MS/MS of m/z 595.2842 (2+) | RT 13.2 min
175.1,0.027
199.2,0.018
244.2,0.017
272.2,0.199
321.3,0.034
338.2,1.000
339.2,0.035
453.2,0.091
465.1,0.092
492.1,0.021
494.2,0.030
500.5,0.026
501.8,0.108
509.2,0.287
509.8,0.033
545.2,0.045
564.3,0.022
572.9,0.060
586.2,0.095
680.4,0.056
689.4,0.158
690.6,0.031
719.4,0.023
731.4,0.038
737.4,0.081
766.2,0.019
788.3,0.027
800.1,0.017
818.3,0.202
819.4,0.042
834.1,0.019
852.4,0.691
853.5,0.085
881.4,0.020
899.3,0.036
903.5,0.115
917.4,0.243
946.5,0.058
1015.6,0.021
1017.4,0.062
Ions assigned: 175.1 y(1); 338.2 y(2); 453.2 y(3); 689.4 y(5); 818.3 y(6); 946.5 y(7); 1017.4 y(8); 509.2 y(8)++; 244.2 b(3); 737.4 b(7); 852.4 b(8); 1015.6 b(9); 321.3 y(2)-NH3; 719.4 b(7)-H2O; 586.2 precursor-H2O++; 690.6 y(5) M+1; 819.4 y(6) M+1; 853.5 b(8) M+1
Possible identities:
#1 TAAQEVHDYR, 0.99
Bond coverage: 7 of 9 | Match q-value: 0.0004

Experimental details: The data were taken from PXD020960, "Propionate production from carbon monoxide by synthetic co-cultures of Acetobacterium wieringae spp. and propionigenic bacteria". Species in the dataset: Acetobacterium wieringae and Anaerotignum neopropionicum DSM 3847. The sample: strain: Acetobacterium wieringae strain JM + Anaerotignum neopropionicum DSM 3847; material: cell pellet; treatment: carbon monoxide with 20 mM acetate; medium: basal medium with 1 mM formate, 0.1 g/L yeast extract, 20 mM acetate, CO/N2/CO2 (50:30:20) headspace; time: day 15; extract: SDS lysate, in-gel trypsin digest; fraction: gel slice 3. Digestion of the proteins employed trypsin. Peptides were fragmented with CID and the spectra were recorded on LTQ Orbitrap. Fragments were measured at unit resolution, so match them within 0.5 m/z.